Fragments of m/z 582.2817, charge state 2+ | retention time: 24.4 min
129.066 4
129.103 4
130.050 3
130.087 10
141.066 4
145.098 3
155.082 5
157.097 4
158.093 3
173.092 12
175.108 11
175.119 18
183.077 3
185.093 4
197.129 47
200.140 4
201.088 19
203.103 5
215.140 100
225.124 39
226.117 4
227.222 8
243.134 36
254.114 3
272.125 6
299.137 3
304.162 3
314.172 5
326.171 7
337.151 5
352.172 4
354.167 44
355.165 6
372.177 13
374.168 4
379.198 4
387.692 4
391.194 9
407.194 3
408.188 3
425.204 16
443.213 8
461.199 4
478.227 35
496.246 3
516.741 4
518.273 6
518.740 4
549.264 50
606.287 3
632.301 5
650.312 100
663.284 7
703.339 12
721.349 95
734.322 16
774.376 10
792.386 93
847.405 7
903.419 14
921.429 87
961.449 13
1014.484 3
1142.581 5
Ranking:
- ELEAATASSER, probability 99%
Precursor mass error: +1.9 ppm
Backbone bonds with an ion: 9 of 10
From protein: Eukaryotic translation initiation factor 4 gamma 3 isoform X1 (eif4g3b, A0AC58IL91)
Residues: 1009-1019
Taxon: Danio rerio
Measured neutral mass: 1162.549 Da
Fragment ions: 175.12 y1+ +R | 304.16 y2+ +E | 391.19 y3+ +S | 478.23 y4+ +S | 549.26 y5+ +A | 650.31 y6+ +T | 721.35 y7+ +A | 792.39 y8+ +A | 921.43 y9+ +E | 243.13 b2+ +EL | 372.18 b3+ +E | 443.21 b4+ +A | 158.09 y1-NH3+ | 374.17 y3-NH3+ | 461.20 y4-NH3+ | 632.30 y6-H2O+ | 703.34 y7-H2O+ | 352.17 y7-H2O++ | 774.38 y8-H2O+ | 387.69 y8-H2O++ | 903.42 y9-H2O+ | 225.12 b2-H2O+ | 354.17 b3-H2O+ | 425.20 b4-H2O+ | 496.25 b5-H2O+ | 215.14 a2+ | 145.10 internal AT-CO | 155.08 internal AT-H2O | 173.09 internal AT | 183.08 internal EA-H2O | 201.09 internal EA | 254.11 internal EAA-H2O | 272.13 internal EAA | 314.17 internal LEA

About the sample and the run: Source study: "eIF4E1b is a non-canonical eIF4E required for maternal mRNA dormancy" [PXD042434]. This one is from Danio rerio. Protein cleavage by trypsin. Fragmented using HCD.